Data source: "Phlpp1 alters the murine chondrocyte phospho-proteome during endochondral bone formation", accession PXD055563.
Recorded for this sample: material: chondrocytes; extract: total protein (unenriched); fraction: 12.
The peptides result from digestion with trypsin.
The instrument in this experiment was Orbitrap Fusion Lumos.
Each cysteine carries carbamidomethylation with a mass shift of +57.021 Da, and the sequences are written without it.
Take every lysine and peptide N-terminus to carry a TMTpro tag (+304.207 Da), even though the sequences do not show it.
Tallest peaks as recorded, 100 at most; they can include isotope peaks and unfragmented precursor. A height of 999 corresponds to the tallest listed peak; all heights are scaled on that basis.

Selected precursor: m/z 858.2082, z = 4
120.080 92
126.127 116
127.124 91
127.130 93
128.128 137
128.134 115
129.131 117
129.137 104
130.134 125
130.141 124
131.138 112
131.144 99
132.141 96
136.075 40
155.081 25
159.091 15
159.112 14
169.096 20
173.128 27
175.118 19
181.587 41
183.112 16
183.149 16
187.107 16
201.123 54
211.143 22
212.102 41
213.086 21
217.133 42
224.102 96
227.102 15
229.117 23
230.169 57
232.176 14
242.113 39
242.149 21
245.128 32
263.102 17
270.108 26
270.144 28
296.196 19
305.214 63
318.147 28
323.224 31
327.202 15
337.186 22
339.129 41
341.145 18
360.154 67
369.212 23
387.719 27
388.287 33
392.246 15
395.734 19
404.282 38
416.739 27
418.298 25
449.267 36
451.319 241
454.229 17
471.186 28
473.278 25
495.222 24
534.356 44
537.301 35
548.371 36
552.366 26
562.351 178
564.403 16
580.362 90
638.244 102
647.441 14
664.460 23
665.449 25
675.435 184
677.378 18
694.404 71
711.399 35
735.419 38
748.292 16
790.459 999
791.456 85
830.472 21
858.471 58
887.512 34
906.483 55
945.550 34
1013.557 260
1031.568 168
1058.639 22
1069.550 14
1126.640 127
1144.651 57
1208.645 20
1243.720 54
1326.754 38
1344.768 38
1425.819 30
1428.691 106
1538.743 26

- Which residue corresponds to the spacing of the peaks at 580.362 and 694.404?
  A difference of 114.042 is observed; it matches asparagine (N), residue mass 114.043.

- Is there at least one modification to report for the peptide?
  The answer is no.

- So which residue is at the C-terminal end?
  Lysine, written K.

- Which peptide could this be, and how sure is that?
  #1 SGIIDPGSIVTVSVMLQPFDYDPNEK	0.99

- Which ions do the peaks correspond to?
  - imm(F), 120.080
- reporter ion, 126.127
- reporter ion, 127.124
- reporter ion, 127.130
- reporter ion, 128.128
- reporter ion, 128.134
- reporter ion, 129.131
- reporter ion, 129.137
- reporter ion, 130.134
- reporter ion, 130.141
- reporter ion, 131.138
- reporter ion, 131.144
- reporter ion, 132.141
- imm(Y), 136.075
- int(PG), 155.081
- int(VS-CO), 159.112
- int(VS-H2O), 169.096
- int(SI-CO), 173.128
- int(SI-H2O), 183.112
- int(VS), 187.107
- int(SI), 201.123
- int(PN), 212.102
- int(DP), 213.086
- int(PF-CO), 217.133
- int(PGS-H2O), 224.102
- int(ID), 229.117
- int(PGS), 242.113
- int(LQ), 242.149
- int(PF), 245.128
- int(FD), 263.102
- int(DPG), 270.108
- cleaved tag, 305.214
- int(SVM), 318.147
- int(PNE), 341.145
- int(PFD), 360.154
- y4-NH3++, 387.719
- b1, 392.246
- b2, 449.267
- y1, 451.319
- a3, 534.356
- b3, 562.351
- y2, 580.362
- int(PFDYD), 638.244
- a4, 647.441
- b4, 675.435
- y3-NH3, 677.378
- y3, 694.404
- b5, 790.459
- b5 isotope, 791.456
- b6, 887.512
- y5, 906.483
- b8-H2O, 1013.557
- b8, 1031.568
- y6, 1069.550
- b9-H2O, 1126.640
- b9, 1144.651
- b10, 1243.720
- b11-H2O, 1326.754
- b11, 1344.768
- b12-H2O, 1425.819
- y9, 1428.691
- y10-H2O, 1538.743

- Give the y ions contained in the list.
  y1, y2, y3, y5, y6 and y9.

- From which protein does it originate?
  Vesicle-associated membrane protein-associated protein A (Vapa, Q9WV55), residues 65 to 90.

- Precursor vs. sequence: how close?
  The calculated m/z is 858.2081, so the error is +0.1 ppm.

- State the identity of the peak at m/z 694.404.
  The ion at m/z 694.404 is y3, corresponding to the last 3 residues (NEK), charge 1+.